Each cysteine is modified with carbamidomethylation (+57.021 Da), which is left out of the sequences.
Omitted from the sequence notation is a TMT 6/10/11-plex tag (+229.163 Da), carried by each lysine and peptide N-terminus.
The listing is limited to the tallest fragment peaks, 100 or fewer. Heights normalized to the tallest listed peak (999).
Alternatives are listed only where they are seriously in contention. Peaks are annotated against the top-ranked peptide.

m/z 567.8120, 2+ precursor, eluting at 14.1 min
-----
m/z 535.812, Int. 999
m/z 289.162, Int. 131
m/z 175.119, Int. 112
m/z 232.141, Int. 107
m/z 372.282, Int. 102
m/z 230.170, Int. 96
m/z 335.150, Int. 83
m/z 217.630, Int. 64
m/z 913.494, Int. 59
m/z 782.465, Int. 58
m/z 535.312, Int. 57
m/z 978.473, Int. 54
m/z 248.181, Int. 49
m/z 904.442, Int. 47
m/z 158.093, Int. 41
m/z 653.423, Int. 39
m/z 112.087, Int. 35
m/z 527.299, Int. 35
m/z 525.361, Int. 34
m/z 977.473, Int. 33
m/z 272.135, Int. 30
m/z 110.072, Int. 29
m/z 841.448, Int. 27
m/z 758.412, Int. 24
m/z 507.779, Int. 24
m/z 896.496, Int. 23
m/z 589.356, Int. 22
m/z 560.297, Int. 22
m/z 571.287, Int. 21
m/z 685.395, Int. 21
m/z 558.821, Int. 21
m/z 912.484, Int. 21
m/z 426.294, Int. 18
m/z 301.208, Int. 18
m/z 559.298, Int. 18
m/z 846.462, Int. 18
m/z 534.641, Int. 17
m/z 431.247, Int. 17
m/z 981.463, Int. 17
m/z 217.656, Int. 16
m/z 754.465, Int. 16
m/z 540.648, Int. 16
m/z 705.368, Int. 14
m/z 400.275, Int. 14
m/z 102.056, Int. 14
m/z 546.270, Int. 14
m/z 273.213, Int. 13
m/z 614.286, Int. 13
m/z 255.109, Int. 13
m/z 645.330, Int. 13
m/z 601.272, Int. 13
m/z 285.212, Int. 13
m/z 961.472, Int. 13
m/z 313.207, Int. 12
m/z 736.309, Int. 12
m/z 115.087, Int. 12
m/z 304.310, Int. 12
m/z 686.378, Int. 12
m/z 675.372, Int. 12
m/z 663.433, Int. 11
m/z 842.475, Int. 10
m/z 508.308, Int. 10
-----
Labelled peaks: E immonium = 102.056; R-NH3 immonium = 112.087; y1-NH3+ = 158.093; y1+ = 175.119; cleaved tag = 230.170; y2-NH3+ = 272.135; y2+ = 289.162; b2-CH4SO+ = 426.294; b3-CH4SO+ = 525.361; parent-CH4SO++ = 535.812; y4+ = 546.270; parent-NH3++ = 559.298; b3+ = 589.356; y5+ = 645.330; b4-CH4SO+ = 653.423; y6+ = 758.412; b5-CH4SO+ = 782.465; b5+ = 846.462
Best hit: M[+15.9949]IVQENR (confidence 0.90)
Calculated mass: 1133.6066 Da; Share of listed intensity explained: 58%; Backbone bonds with an ion: 5 of 6; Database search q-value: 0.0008; Protein's organism: Rattus norvegicus; Measured neutral mass: 1133.609 Da

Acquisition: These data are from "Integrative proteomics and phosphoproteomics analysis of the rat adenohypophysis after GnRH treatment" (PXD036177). Sample organism: Rattus norvegicus. Sample details: material: adenohypophysis; multiplexed conditions: negative control and GnRH (gonadorelin) treated. The protease here was trypsin. Instrument: Q Exactive HF, HCD.